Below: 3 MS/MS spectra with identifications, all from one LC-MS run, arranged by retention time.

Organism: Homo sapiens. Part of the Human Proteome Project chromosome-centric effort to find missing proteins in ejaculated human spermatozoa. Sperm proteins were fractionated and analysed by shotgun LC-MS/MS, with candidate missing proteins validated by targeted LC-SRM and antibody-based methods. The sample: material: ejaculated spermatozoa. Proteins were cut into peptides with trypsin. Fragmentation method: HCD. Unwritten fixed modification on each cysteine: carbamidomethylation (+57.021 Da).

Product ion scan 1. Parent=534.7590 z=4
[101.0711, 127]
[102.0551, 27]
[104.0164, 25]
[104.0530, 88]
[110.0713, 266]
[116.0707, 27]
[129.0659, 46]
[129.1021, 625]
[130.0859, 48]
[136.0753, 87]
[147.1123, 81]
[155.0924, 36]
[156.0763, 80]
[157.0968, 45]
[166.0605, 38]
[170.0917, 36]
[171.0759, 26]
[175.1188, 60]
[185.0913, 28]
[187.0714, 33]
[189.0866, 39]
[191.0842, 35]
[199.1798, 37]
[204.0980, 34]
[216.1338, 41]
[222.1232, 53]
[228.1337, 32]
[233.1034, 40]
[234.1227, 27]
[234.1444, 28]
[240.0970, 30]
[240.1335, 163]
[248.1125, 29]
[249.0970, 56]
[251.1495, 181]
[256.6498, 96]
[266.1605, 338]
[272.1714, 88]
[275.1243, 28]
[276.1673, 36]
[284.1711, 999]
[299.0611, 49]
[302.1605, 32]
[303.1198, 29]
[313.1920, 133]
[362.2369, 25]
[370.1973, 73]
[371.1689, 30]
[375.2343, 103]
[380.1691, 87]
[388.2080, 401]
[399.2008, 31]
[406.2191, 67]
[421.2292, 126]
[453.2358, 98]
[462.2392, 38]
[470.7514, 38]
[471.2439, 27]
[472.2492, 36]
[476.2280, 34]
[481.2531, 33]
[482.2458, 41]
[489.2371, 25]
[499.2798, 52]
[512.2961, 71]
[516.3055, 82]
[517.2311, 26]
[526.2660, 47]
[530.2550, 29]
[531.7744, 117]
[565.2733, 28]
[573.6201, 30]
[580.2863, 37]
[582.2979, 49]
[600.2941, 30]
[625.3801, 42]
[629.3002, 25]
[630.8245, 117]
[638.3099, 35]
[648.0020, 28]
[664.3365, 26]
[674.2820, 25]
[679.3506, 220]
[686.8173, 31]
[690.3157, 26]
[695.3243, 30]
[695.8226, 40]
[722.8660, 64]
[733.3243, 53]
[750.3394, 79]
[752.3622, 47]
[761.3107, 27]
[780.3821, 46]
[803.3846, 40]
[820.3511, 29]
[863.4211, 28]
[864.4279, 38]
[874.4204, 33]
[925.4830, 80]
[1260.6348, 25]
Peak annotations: imm. Q at 101.07, a_1 at 102.06, imm. M at 104.05, imm. H at 110.07, y_1 at 175.12, b_2-H2O at 240.13, y_4(2+) at 256.65, y_2 at 276.17, y_5(2+) at 313.19, y_3 at 375.23, y_12(3+) at 453.24, y_13(3+) at 482.25, y_4 at 512.30, precursor-H2O(4+) at 530.26, y_9(2+) at 531.77, y_10(2+) at 582.30, y_5 at 625.38, y_11(2+) at 630.82, b_6-H2O at 674.28, y_12(2+) at 679.35, y_13(2+) at 722.87, b_7-H2O at 761.31, y_14(2+) at 780.38, y_16(2+) at 874.42, y_8 at 925.48, y_11 at 1260.63
Best match: EKMSTDSPPTHGQDIHVTR (confidence 99%)

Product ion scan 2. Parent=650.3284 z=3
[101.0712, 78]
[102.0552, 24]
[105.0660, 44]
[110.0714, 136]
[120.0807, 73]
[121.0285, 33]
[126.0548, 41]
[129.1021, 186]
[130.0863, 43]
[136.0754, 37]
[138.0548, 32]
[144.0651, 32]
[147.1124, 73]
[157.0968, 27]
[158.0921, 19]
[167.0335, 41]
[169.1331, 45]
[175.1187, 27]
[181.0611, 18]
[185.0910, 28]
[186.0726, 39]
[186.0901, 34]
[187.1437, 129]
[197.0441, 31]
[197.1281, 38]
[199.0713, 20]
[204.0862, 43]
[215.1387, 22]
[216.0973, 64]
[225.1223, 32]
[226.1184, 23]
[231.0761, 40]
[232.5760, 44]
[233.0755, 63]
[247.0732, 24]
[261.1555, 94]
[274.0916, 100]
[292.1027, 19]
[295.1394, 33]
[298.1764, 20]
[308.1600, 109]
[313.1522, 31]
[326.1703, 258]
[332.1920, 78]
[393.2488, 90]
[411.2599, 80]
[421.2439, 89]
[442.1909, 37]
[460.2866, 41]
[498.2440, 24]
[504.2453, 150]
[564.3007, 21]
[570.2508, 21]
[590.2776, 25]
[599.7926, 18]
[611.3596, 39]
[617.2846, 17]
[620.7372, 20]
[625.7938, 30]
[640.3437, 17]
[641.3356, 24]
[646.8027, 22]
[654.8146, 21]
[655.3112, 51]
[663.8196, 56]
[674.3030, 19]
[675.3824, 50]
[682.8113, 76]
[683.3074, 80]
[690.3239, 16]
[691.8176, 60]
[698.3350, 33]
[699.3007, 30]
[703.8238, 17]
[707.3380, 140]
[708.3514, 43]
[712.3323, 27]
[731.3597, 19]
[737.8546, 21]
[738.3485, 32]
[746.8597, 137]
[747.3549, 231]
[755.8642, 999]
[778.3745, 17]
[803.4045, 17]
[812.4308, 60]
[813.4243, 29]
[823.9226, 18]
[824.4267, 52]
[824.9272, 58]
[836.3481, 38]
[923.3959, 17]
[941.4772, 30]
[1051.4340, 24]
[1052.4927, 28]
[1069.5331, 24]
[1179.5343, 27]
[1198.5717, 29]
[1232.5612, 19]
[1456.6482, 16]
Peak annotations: imm. Q at 101.07, imm. E at 102.06, imm. H at 110.07, y_1-H2O at 129.10, y_1-NH3 at 130.09, y_1 at 147.11, internal-PS-CO at 157.10, internal-PS at 185.09, internal-IT-CO at 187.14, a_2 at 197.13, internal-IT at 215.14, internal-SQ at 216.10, b_2 at 225.12, y_2 at 261.16, internal-PSQ-H2O at 295.14, a_3 at 298.18, b_3-H2O at 308.16, internal-PSQ at 313.15, b_3 at 326.17, y_3 at 332.19, b_4-H2O at 421.24, internal-PSQE at 442.19, y_4 at 460.29, internal-PSQEQ at 570.25, y_10(2+) at 599.79, y_11-H2O(2+) at 654.81, y_11-NH3(2+) at 655.31, y_11(2+) at 663.82, y_6 at 675.38, y_12-H2O(2+) at 698.34, y_12(2+) at 707.34, y_13-H2O(2+) at 746.86, y_13-NH3(2+) at 747.35, y_13(2+) at 755.86, y_14-H2O(2+) at 803.40, y_7 at 812.43, y_8 at 941.48, y_9 at 1069.53, y_10 at 1198.57
Best match: [Gln->pyro-Glu]-QITIPSQEQEHSQKANK (confidence 99%)

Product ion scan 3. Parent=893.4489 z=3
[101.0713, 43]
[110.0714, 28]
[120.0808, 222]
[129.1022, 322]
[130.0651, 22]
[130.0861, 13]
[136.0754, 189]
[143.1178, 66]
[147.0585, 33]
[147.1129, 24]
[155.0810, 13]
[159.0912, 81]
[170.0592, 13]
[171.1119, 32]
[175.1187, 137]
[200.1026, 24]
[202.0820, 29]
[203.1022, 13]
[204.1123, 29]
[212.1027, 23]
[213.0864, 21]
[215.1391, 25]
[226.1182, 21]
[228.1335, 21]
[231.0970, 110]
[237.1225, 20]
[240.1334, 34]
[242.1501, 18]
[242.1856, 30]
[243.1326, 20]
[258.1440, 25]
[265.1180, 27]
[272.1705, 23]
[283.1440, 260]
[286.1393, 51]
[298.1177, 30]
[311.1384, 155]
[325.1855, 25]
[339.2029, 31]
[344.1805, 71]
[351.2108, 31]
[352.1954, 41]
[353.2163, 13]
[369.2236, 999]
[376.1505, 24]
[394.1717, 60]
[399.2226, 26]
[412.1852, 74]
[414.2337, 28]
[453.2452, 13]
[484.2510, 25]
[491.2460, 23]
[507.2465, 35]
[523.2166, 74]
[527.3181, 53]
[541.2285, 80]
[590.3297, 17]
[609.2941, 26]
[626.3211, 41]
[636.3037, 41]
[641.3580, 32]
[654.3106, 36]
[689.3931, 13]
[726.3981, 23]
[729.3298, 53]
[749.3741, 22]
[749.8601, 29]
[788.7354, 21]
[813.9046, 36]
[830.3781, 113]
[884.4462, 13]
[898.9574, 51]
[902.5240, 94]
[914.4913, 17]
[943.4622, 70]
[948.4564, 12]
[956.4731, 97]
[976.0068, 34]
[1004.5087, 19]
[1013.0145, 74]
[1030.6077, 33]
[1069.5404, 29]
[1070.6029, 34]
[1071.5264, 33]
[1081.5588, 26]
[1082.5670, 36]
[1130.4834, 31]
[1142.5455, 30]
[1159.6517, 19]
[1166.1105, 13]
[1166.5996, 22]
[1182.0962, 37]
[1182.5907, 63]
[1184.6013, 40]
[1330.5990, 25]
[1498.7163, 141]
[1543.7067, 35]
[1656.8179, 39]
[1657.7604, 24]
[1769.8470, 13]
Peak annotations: imm. Q at 101.07, imm. F at 120.08, imm. Y at 136.08, internal-GL-CO at 143.12, internal-GL at 171.11, y_1 at 175.12, internal-AQ at 200.10, internal-TE-CO at 203.10, internal-DP at 213.09, internal-LT at 215.14, internal-PAG at 226.12, internal-TE at 231.10, internal-YT-CO at 237.12, internal-QL at 242.15, internal-LK at 242.19, internal-EI at 243.13, internal-YT at 265.12, y_2 at 272.17, a_2 at 283.14, internal-LN[Deamidated]G at 286.14, b_2 at 311.14, internal-TEI at 344.18, y_3-H2O at 351.21, y_3-NH3 at 352.20, y_3 at 369.22, b_3-H2O at 394.17, internal-ILN[Deamidated]G at 399.22, b_3 at 412.19, internal-N[Deamidated]GLK at 414.23, y_4 at 484.25, internal-YTEI at 507.25, b_4-H2O at 523.22, b_4 at 541.23, a_5 at 626.32, b_5-H2O at 636.30, b_5 at 654.31, y_6 at 729.33, y_14(2+) at 749.86, y_15(2+) at 813.90, y_7 at 830.38, y_17(2+) at 898.96, y_8 at 943.46, y_18(2+) at 956.47, y_19-NH3(2+) at 1004.51, y_19(2+) at 1013.01, y_9 at 1071.53, y_22(2+) at 1184.60, y_14 at 1498.72
Best match: FYTEILN[Deamidated]GLKPAGMAQLTNMDPPR (confidence 99%)